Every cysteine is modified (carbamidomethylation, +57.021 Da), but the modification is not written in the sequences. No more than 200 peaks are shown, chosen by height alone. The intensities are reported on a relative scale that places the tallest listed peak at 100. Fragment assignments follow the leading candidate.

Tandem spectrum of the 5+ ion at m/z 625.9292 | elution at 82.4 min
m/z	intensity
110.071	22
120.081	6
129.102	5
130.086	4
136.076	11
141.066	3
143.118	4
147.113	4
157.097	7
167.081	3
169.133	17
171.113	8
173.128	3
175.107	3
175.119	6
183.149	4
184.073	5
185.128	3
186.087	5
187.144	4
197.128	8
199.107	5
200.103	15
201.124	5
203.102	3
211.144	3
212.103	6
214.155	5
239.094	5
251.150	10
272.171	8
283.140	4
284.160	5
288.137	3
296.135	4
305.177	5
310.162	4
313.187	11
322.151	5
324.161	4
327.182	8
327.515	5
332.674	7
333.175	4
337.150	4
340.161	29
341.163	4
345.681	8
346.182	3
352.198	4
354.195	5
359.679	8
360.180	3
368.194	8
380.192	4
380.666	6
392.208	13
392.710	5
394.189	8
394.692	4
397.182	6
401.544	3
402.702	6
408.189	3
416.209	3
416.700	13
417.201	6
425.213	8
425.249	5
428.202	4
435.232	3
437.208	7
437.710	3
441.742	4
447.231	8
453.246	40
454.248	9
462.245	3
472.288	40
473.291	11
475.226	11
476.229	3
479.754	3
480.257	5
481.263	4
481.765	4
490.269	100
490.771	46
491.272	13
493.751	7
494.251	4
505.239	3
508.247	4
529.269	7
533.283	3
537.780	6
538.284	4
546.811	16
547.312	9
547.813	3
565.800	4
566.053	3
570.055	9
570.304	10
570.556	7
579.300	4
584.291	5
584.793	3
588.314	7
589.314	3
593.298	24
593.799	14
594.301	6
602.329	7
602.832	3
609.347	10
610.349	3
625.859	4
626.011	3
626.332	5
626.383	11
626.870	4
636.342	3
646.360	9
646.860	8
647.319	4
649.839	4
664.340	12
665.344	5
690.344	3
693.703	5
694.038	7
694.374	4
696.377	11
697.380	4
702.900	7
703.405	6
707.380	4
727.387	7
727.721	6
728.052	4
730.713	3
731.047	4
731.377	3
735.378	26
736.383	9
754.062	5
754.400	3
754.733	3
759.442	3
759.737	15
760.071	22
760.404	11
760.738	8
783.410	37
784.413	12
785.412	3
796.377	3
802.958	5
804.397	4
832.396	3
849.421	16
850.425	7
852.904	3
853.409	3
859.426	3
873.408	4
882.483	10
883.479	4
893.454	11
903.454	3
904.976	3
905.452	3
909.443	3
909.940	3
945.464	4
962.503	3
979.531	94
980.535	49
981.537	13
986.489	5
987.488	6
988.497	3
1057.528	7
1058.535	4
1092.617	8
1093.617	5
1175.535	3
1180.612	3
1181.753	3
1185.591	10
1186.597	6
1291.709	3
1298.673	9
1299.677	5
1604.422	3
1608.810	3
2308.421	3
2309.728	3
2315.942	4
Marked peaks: y1 (175.12); y4 (472.29); y5 (609.35); y5 2+ (305.18); y6 (696.38); y7 (783.41); y7 2+ (392.21); y8 (882.48); y8 2+ (441.74); y9 (979.53); y9 2+ (490.27); y9 3+ (327.18); y10 (1092.62); y10 2+ (546.81); y12 (1291.71); y12 2+ (646.36); y13 2+ (702.90); y14 2+ (759.44); y15 2+ (802.96); y19 3+ (693.70); y20 3+ (727.39); y21 3+ (759.74); b2 (203.10); b3 (340.16); b4 (453.25); b6 (664.34); b6 2+ (332.67); b7 (735.38); b7 2+ (368.19); b8 (849.42); b8 2+ (425.21); y9-NH3 (962.50); y11-NH3 2+ (602.33); b3-H2O (322.15); b4-H2O (435.23); b6-NH3 (647.32); b6-NH3 2+ (324.16); b7-NH3 2+ (359.68); b8-NH3 (832.40); b8-H2O 2+ (416.21); b8-NH3 2+ (416.70); b16-NH3 2+ (852.90); b17-NH3 2+ (909.44); a2 (175.11); a4 (425.25); a6 (636.34); a7 (707.38); int(PV-CO) (169.13); int(PT-CO) (171.11); int(SL-CO) (173.13); int(LP-CO) (183.15); int(LA) (185.13); int(NA) (186.09); int(PV) (197.13); int(PT) (199.11); int(AQ) (200.10); int(SL) (201.12); int(LP) (211.14); int(PN) (212.10); int(HL) (251.15); int(PNA) (283.14); int(PVS) (284.16); int(LAQ) (313.19); int(THL) (352.20); int(PNAN) (397.18); int(HLPN) (462.25); int(PVSSH) (508.25); imm H (110.07); imm Y (136.08); y9 3+ isotope (327.52); b6 2+ isotope (333.18); b3 isotope (341.16); b7-NH3 2+ isotope (360.18); y7 2+ isotope (392.71); b8-NH3 2+ isotope (417.20); b4 isotope (454.25); y4 isotope (473.29); y9 2+ isotope (490.77); y9 2+ 2nd isotope (491.27); y10 2+ isotope (547.31); y10 2+ 2nd isotope (547.81); y11-NH3 2+ isotope (602.83); y5 isotope (610.35); y12 2+ isotope (646.86); b6 isotope (665.34); y19 3+ isotope (694.04); y19 3+ 2nd isotope (694.37); y6 isotope (697.38); y13 2+ isotope (703.41); y20 3+ isotope (727.72); y20 3+ 2nd isotope (728.05); b7 isotope (736.38); y21 3+ isotope (760.07); y21 3+ 2nd isotope (760.40); y21 3+ 3rd isotope (760.74); y7 isotope (784.41); y7 2nd isotope (785.41); b8 isotope (850.43); b16-NH3 2+ isotope (853.41); y8 isotope (883.48); b17-NH3 2+ isotope (909.94); y9 isotope (980.54); y9 2nd isotope (981.54); y10 isotope (1093.62)
Putative peptide: TTHLPNANPTSSYHSLLAQLPVSSHPSLR
Estimated probability: 0.99
Modifications: none | Calculated monoisotopic mass: 3124.6054 Da | Intensity explained: 70% | Backbone bonds with an ion: 20 of 28 | Species: Phaffia rhodozyma | Observed mass: 3124.610 Da

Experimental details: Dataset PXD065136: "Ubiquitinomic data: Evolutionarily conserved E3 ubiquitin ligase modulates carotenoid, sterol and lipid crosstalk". Sample source (organism): Phaffia rhodozyma. Recorded for this sample: strain: CBS 6938; material: cells; time: 12 h culture; extract: K-ε-GG ubiquitin remnant peptide enrichment. Cleaved with trypsin. Measured on Q Exactive HF-X (HCD).